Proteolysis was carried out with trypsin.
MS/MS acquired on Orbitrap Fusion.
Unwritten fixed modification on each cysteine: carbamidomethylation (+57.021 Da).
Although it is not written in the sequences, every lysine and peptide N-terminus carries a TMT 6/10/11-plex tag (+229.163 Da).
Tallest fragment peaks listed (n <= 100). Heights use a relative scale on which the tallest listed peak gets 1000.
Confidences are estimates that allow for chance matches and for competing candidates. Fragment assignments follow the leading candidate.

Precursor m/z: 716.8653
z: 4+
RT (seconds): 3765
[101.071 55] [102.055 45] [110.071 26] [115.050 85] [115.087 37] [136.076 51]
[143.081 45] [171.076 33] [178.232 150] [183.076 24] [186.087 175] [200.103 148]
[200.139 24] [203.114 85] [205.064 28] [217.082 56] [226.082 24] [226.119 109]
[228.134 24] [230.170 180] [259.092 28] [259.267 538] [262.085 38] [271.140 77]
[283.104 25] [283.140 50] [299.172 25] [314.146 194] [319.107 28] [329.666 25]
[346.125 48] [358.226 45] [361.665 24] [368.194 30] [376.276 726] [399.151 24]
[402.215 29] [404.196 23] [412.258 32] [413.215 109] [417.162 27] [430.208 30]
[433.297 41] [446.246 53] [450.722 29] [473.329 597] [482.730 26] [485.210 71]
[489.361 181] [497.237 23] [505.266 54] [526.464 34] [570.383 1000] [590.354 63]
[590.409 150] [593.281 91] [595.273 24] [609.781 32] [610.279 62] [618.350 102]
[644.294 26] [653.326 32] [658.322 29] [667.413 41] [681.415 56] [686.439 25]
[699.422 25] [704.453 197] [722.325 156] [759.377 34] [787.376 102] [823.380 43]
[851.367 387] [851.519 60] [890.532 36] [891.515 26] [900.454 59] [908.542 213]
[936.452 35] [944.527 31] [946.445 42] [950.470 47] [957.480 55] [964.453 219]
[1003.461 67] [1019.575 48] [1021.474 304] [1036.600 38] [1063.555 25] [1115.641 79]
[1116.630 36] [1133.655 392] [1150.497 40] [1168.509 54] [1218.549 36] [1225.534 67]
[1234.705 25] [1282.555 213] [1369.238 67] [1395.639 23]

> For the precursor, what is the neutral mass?
First m/z − 1.00728, then × 4: 2863.432 Da.

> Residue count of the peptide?
It contains 23 residues.

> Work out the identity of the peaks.
101.071 = immonium Q, 102.055 = immonium E, 115.050 = internal GG, 186.087 = internal QG, 205.064 = internal GM(ox), 228.134 = internal GGI, 230.170 = tag ion, 259.092 = internal EE, 262.085 = internal GM(ox)G, 319.107 = internal GM(ox)GG, 376.276 = y1, 413.215 = internal AVNQ, 446.246 = b2, 473.329 = y2, 570.383 = y3, 593.281 = b3, 658.322 = b4-CH4SO, 681.415 = y4-H2O, 699.422 = y4, 722.325 = b4, 851.367 = b5, 900.454 = b6-CH4SO, 936.452 = a6, 944.527 = y7, 946.445 = b6-H2O, 957.480 = b7-CH4SO, 964.453 = b6, 1003.461 = b7-H2O, 1021.474 = b7, 1063.555 = y19-NH3^2+, 1150.497 = b8-H2O, 1168.509 = b8, 1218.549 = b10-CH4SO, 1225.534 = b9, 1282.555 = b10, 1395.639 = b11

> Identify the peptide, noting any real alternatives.
SEM(ox)EELGM(ox)GGILAVNQGSTEPPK
Estimated confidence: almost certain